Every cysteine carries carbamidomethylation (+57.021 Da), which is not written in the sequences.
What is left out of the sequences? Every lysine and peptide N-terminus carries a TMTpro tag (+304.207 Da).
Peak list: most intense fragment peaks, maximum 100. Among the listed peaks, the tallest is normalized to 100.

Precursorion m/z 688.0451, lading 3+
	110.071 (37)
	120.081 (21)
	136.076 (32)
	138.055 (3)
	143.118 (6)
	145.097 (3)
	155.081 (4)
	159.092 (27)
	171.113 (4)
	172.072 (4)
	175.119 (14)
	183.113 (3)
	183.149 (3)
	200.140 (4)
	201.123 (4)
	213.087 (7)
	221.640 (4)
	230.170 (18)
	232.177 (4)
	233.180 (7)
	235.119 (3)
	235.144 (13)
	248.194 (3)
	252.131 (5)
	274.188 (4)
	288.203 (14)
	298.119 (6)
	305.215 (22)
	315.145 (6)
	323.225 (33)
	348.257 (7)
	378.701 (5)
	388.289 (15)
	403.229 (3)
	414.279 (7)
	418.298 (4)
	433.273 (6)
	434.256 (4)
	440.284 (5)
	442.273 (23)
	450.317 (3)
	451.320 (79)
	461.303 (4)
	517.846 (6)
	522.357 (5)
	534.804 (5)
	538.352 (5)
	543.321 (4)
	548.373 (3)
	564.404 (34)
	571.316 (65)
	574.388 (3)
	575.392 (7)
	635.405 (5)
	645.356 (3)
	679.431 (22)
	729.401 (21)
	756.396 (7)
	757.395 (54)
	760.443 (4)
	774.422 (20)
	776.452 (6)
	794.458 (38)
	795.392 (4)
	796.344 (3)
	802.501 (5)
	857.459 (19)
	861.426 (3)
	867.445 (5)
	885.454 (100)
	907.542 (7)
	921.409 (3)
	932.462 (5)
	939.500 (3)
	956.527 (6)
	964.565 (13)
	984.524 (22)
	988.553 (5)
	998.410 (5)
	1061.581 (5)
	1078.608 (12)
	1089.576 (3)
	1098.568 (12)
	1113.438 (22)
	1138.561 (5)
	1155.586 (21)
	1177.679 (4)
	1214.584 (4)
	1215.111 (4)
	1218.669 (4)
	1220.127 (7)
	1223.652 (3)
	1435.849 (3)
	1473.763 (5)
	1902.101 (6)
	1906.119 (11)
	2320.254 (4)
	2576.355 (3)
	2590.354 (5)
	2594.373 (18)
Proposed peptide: HEWQVNGLDDIK 99%
Formula: C80[13C]14H146N20[15N]4O27
Share of listed intensity explained: 59%
Protein: Cofilin 2, muscle (Predicted), isoform CRA_b (Cfl2, A6HBL2)
Position in protein: 133-144
Protein's organism: Rattus norvegicus
Order taken from the database: none
Peak assignments:
- Imm-H, 110.071
- GL-CO internal, 143.118
- Imm-W, 159.092
- GL internal, 171.113
- NG internal, 172.072
- b1^2+, 221.640
- whole tag, 305.215
- WQ internal, 315.145
- a1, 414.279
- b1, 442.273
- y1, 451.320
- a2, 543.321
- y2, 564.404
- b2, 571.316
- y3, 679.431
- a3, 729.401
- b3, 757.395
- y4-H2O, 776.452
- y4, 794.458
- a4, 857.459
- b4-H2O, 867.445
- b4, 885.454
- y5, 907.542
- a5, 956.527
- y6, 964.565
- b5, 984.524
- y7-NH3, 1061.581
- y7, 1078.608
- b6, 1098.568
- b7-NH3, 1138.561
- b7, 1155.586
- y8, 1177.679

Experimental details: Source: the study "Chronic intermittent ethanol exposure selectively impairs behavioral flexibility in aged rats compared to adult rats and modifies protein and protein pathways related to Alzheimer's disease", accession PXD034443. The sample comes from Rattus norvegicus. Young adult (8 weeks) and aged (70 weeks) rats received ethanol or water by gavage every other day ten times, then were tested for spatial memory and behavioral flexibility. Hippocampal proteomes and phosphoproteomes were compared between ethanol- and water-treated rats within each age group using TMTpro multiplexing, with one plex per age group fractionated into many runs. Sample details: material: hippocampus; time: young adult (8 weeks old at start); tmt mix: ethanol gavage and water gavage rats; fraction: 22. Protease: trypsin. Instrument | Q Exactive HF.